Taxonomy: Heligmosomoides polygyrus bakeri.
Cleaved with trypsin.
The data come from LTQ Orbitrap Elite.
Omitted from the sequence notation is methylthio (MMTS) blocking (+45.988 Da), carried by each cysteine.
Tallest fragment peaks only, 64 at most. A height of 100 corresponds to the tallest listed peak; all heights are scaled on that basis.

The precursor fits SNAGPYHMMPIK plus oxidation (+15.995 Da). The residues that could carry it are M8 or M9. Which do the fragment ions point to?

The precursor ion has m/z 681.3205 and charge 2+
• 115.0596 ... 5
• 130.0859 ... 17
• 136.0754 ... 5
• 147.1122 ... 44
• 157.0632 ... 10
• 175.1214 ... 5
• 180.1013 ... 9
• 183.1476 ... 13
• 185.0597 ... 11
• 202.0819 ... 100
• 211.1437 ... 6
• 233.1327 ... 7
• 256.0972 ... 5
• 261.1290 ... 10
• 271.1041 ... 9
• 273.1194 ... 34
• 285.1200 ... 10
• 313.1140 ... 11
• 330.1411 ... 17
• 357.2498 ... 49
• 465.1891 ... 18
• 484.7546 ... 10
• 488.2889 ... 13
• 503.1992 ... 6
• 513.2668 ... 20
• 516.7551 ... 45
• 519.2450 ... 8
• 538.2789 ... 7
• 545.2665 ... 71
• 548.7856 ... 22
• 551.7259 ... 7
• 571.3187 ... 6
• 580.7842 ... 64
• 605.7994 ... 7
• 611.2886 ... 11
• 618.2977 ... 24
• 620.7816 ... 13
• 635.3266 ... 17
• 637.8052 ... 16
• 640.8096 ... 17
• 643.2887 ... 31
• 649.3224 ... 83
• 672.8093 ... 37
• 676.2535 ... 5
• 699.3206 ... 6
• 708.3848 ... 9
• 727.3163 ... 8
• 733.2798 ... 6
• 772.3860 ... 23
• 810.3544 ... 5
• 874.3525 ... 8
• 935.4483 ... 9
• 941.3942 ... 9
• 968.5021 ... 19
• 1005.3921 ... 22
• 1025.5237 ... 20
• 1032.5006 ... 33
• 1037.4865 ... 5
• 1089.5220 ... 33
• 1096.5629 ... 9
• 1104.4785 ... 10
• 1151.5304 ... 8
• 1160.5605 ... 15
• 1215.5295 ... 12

The peptide is SNAGPYHM(ox)MPIK, with the modification on M8. A fit to y4 at 488.2889 and b8 at 874.3525 is obtained with M8 and not with M9.

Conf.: 99%
Peak identities: 147.1122 (y1), 357.2498 (y3), 488.2889 (y4), 635.3266 (y5), 772.3860 (y6), 935.4483 (y7), 1032.5006 (y8), 516.7551 (y8²⁺), 1089.5220 (y9), 545.2665 (y9²⁺), 1160.5605 (y10), 580.7842 (y10²⁺), 637.8052 (y11²⁺), 202.0819 (b2), 273.1194 (b3), 330.1411 (b4), 727.3163 (b7), 874.3525 (b8), 1005.3921 (b9), 503.1992 (b9²⁺), 551.7259 (b10²⁺), 1215.5295 (b11), 130.0859 (y1-NH3), 618.2977 (y5-NH3), 708.3848 (y6-CH4SO), 968.5021 (y8-CH4SO), 484.7546 (y8-CH4SO²⁺), 1025.5237 (y9-CH4SO), 513.2668 (y9-CH4SO²⁺), 1096.5629 (y10-CH4SO), 548.7856 (y10-CH4SO²⁺), 313.1140 (b4-NH3), 810.3544 (b8-CH4SO), 941.3942 (b9-CH4SO), 1151.5304 (b11-CH4SO), 699.3206 (a7), 649.3224 (prec-CH4SO²⁺), 672.8093 (prec-NH3²⁺), 183.1476 (internal PI-CO), 211.1437 (internal PI), 136.0754 (immonium Y)